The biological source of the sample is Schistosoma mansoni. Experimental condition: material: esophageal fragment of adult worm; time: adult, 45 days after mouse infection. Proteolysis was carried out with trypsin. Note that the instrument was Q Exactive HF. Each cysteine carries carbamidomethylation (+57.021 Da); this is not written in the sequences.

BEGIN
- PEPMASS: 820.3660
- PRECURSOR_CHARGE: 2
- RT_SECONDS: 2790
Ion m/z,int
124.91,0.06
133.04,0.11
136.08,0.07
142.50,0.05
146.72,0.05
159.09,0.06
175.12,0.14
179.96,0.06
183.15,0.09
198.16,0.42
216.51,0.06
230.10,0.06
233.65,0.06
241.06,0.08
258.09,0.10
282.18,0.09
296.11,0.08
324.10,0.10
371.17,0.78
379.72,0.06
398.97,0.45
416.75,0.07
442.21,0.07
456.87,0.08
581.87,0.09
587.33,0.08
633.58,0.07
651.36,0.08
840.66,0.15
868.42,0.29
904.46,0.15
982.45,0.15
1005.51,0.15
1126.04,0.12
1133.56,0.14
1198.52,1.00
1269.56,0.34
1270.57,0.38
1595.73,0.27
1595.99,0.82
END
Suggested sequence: CPLASEDSEFTEVR (prob. 90%)
Modified residues: only the fixed ones
Chemical formula: C68H106N18O27S
Calculated mass: 1638.7196 Da
Error: -1.3 ppm
Share of listed intensity explained: 43%
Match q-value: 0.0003
Protein match: RING-type E3 ubiquitin transferase (A0A3Q0KQU2)
Location: 550-563
Species: Schistosoma mansoni
Observed mass: 1638.717 Da
Peak identities: 175.12 is y1 +R; 982.45 is y8; 1198.52 is y10 +SE; 1269.56 is y11 +A; 258.09 is b2 +CP; 371.17 is b3 +L; 442.21 is b4 +A; 133.04 is a1; 230.10 is a2; 282.18 is int. PLA; 1270.57 is y11 M+1